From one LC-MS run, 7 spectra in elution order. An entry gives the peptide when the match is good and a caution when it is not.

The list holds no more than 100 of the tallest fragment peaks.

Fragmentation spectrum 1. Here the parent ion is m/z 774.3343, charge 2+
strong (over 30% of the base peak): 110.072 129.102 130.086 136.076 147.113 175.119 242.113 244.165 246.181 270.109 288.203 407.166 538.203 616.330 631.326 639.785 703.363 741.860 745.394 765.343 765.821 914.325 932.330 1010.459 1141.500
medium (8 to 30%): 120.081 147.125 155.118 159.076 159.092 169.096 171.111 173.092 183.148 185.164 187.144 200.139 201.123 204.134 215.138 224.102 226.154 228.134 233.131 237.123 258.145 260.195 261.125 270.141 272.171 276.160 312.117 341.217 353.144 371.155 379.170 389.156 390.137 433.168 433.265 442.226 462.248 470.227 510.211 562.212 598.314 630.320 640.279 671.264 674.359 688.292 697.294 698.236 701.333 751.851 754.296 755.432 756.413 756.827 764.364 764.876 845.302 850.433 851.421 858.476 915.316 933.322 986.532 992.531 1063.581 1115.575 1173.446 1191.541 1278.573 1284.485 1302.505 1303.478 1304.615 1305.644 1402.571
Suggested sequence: [Delta:H(2)C(2)]-ENHMC[Carbamidomethyl]FSPGSEVK, probability 80%
Fragment assignments:
147.113 → y1
246.181 → y2
616.330 → y6
703.363 → y7
850.433 → y8
1010.459 → y9
1141.500 → y10
1278.573 → y11
639.785 → y11++
270.109 → b2
407.166 → b3
538.203 → b4
698.236 → b5
845.302 → b6
932.330 → b7
1173.446 → b10
129.102 → y1-H2O
130.086 → y1-NH3
598.314 → y6-H2O
688.292 → y12-NH3++
389.156 → b3-H2O
390.137 → b3-NH3
914.325 → b7-H2O
915.316 → b7-NH3
1284.485 → b11-H2O
242.113 → a2
379.170 → a3
510.211 → a4
765.821 → precursor-NH3++
371.155 → int(PGSE)
470.227 → int(PGSEV)
110.072 → imm. H
120.081 → imm. F

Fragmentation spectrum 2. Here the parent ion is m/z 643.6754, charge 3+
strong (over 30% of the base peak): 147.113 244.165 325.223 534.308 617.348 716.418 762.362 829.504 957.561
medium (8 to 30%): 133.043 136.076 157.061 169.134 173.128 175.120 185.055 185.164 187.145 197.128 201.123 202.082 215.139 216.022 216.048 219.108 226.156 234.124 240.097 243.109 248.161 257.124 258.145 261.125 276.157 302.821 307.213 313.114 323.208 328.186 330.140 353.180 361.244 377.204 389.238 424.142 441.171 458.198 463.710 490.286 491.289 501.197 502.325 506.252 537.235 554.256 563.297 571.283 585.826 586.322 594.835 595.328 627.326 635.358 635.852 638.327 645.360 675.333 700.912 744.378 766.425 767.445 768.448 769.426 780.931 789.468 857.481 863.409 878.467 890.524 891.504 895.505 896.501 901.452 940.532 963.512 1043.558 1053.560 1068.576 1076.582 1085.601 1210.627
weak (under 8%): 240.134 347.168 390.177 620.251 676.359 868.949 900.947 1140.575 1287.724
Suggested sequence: KN[Deamidated]GGLGHM[Oxidation]NITLLSDITK, probability 55%; else KNGGLGHM[Oxidation]N[Deamidated]ITLLSDITK, probability 5%
Fragment assignments for the first candidate:
147.113 → y1
248.161 → y2
361.244 → y3
563.297 → y5
789.468 → y7
890.524 → y8
900.947 → y17++
463.710 → b9++
627.326 → b12++
901.452 → y17++ isotope

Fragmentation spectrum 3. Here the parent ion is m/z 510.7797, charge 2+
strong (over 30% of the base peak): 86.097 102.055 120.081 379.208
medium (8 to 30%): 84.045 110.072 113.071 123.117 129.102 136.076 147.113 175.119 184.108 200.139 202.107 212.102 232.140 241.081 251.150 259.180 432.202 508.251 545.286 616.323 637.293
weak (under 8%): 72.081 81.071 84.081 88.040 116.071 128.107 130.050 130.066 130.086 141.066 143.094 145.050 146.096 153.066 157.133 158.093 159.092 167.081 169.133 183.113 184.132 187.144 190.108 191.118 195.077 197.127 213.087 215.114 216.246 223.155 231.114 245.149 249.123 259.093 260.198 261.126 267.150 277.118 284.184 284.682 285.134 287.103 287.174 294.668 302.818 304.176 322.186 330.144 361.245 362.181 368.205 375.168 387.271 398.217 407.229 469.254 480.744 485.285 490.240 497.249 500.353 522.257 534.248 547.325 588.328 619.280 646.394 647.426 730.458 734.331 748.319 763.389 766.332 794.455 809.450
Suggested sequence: [Delta:H(2)C(2)]-NAYVWTLK, probability 70%
Fragment assignments:
147.113 → y1
260.198 → y2
361.245 → y3
547.325 → y4
646.394 → y5
809.450 → y6
141.066 → b1
212.102 → b2
375.168 → b3
129.102 → y1-H2O
130.086 → y1-NH3
195.077 → b2-NH3
113.071 → a1
184.108 → a2
72.081 → imm. V
84.081 → imm. K-NH3
86.097 → imm. L/I
136.076 → imm. Y
159.092 → imm. W

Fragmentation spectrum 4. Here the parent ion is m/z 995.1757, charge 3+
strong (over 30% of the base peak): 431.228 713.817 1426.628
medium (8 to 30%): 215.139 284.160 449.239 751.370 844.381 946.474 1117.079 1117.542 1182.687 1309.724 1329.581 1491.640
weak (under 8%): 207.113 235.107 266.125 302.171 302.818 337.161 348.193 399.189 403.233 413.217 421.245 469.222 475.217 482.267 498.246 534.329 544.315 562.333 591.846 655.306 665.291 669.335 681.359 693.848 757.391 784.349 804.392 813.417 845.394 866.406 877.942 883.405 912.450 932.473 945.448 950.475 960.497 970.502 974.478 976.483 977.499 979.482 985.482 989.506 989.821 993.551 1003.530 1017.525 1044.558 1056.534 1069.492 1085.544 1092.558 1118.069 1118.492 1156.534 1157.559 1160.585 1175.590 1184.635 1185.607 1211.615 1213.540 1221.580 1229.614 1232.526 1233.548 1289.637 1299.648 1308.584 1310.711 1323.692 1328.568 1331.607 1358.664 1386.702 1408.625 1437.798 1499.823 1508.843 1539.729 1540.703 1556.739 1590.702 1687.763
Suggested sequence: [Delta:H(2)C(2)]-IRADAYFSPIHSQLEHLLDPSSFTGR, probability 25%
Fragment assignments:
751.370 → y7
866.406 → y8
979.482 → y9
1092.558 → y10
1229.614 → y11
1358.664 → y12
912.450 → y16++
1017.525 → y18++
482.267 → b4
950.475 → b8
813.417 → b14++
877.942 → b15++
946.474 → b16++
1117.079 → b19++
1211.615 → y11-H2O
960.497 → y17-NH3++
932.473 → b8-H2O
989.506 → precursor-NH3+++

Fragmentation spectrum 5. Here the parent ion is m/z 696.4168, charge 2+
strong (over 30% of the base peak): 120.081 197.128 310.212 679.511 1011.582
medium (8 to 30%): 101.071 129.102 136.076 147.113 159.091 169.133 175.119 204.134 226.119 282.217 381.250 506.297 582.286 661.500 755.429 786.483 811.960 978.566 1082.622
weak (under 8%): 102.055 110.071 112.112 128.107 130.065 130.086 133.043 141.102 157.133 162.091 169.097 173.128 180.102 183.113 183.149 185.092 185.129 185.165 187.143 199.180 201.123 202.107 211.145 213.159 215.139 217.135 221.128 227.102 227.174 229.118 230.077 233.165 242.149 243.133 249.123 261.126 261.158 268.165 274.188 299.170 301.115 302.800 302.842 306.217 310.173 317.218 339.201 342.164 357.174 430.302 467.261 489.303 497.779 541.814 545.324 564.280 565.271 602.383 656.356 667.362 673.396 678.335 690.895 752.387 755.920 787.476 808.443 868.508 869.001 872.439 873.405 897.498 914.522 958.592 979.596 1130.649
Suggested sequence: [Delta:H(2)C(2)]-LGIAPQIQDLLGK, probability 85%
Theoretical neutral mass: 1390.8184 Da
Protein: Ras GTPase-activating-like protein IQGAP2 (Iqgap2, Q3UQ44)
Fragment assignments:
147.113 → y1
204.134 → y2
317.218 → y3
430.302 → y4
545.324 → y5
914.522 → y8
1011.582 → y9
506.297 → y9++
1082.622 → y10
541.814 → y10++
197.128 → b2
310.212 → b3
381.250 → b4
129.102 → y1-H2O
130.086 → y1-NH3
656.356 → y6-NH3
897.498 → y8-NH3
497.779 → y9-NH3++
112.112 → a1
169.133 → a2
282.217 → a3
141.102 → int(AP-CO)
157.133 → int(IA-CO)
169.097 → int(AP)
185.129 → int(IA)
199.180 → int(LL-CO)
201.123 → int(DL-CO)
226.119 → int(PQ)
227.174 → int(LL)
229.118 → int(DL)
242.149 → int(QI)
339.201 → int(PQI)
357.174 → int(IQD)
467.261 → int(PQIQ)
582.286 → int(PQIQD)
101.071 → imm. Q

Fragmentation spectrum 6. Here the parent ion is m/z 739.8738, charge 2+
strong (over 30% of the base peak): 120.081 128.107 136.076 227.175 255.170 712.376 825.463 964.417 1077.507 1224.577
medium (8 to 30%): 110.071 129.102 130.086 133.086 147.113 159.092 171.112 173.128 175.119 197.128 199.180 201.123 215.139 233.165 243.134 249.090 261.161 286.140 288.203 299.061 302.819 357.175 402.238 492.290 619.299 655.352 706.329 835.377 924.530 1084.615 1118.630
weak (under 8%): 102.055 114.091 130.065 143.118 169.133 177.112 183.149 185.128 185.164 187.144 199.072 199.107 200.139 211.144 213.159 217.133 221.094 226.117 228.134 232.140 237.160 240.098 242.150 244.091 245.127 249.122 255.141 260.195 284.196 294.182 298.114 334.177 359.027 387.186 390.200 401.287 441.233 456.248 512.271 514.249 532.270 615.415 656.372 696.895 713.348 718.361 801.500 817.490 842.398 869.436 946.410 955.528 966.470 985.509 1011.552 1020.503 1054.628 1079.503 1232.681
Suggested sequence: [Acetyl]-IVFLEESSQQEK, probability 65%
Fragment assignments:
147.113 → y1
532.270 → y4
619.299 → y5
706.329 → y6
835.377 → y7
964.417 → y8
1077.507 → y9
1224.577 → y10
255.170 → b2
402.238 → b3
129.102 → y1-H2O
130.086 → y1-NH3
387.186 → y3-NH3
946.410 → y8-H2O
237.160 → b2-H2O
128.107 → a1
227.175 → a2
215.139 → int(LE-CO)
233.165 → int(FL-CO)
243.134 → int(LE)
261.161 → int(FL)
390.200 → int(FLE)
102.055 → imm. E
120.081 → imm. F

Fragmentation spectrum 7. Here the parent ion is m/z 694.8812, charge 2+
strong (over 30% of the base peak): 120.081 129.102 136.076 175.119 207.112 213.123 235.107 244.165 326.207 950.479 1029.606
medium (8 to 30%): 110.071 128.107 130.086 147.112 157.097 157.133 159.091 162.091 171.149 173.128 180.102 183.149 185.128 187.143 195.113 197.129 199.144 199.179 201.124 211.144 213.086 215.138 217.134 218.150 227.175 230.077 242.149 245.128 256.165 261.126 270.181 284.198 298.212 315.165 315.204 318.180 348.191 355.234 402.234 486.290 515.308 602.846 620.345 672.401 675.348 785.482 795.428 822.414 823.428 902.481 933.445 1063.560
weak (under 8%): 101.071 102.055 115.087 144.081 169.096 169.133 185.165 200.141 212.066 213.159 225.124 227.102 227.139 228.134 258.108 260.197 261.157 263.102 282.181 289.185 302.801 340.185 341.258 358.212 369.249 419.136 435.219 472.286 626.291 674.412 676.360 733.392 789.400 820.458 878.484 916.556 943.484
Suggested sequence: [Acetyl]-IGLIQFC[Carbamidomethyl]LSAPK, probability 85%
Theoretical neutral mass: 1387.7534 Da
Protein: T-complex protein 1 subunit delta (Cct4, P80315)
Fragment assignments:
147.112 → y1
244.165 → y2
315.204 → y3
402.234 → y4
675.348 → y6
822.414 → y7
950.479 → y8
1063.560 → y9
213.123 → b2
326.207 → b3
129.102 → y1-H2O
130.086 → y1-NH3
227.139 → y2-NH3
933.445 → y8-NH3
195.113 → b2-H2O
128.107 → a1
185.128 → a2
298.212 → a3
284.198 → int(GLI)
355.234 → int(LIQ)
101.071 → imm. Q
120.081 → imm. F

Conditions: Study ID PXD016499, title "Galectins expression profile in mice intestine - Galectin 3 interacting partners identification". Origin (species): Mus musculus. Digestion of the proteins employed trypsin. Fragmentation: HCD.